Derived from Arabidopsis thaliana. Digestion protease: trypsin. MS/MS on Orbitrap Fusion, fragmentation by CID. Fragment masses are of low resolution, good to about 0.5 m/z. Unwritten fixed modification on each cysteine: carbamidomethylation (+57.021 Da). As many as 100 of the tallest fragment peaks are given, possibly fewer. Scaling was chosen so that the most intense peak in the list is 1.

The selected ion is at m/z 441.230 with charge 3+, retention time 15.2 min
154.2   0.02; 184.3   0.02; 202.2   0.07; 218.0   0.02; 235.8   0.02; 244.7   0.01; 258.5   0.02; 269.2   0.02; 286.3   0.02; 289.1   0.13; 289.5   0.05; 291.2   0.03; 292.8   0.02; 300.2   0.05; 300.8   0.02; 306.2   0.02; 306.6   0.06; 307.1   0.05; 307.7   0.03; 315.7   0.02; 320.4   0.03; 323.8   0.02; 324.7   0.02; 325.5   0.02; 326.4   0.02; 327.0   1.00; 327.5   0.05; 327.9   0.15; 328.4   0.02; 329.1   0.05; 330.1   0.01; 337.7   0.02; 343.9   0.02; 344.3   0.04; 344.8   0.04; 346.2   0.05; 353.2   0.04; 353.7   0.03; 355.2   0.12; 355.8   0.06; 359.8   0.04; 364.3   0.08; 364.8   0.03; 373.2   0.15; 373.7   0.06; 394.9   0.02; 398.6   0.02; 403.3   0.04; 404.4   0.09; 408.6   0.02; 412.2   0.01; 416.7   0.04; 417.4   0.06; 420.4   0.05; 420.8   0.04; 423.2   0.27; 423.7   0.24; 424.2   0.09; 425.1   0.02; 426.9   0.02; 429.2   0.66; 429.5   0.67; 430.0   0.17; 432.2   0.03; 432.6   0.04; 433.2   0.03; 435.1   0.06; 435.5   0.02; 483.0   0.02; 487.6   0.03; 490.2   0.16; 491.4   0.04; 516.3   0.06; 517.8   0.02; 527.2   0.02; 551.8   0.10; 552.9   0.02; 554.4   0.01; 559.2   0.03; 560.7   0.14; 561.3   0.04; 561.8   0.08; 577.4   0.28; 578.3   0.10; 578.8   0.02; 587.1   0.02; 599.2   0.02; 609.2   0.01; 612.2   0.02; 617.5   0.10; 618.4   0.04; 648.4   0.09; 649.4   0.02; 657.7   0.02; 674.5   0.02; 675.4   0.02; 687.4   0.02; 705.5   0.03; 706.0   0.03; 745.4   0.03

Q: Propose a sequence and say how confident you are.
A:
1) SNKVSTGASSNAAK | 99%

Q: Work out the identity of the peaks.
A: 403.3 [y4] | 490.2 [y5 +S] | 577.4 [y6 +S] | 648.4 [y7 +A] | 705.5 [y8 +G] | 429.5 [b4] | 516.3 [b5 +S] | 617.5 [b6 +T] | 674.5 [b7 +G] | 745.4 [b8 +A] | 373.2 [b8^2+] | 289.1 [y3 or y6^2+] | 491.4 [y5 isotope] | 578.3 [y6 isotope] | 618.4 [b6 isotope] | 649.4 [y7 isotope]

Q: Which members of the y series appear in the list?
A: y4, y5, y6, y7 and y8.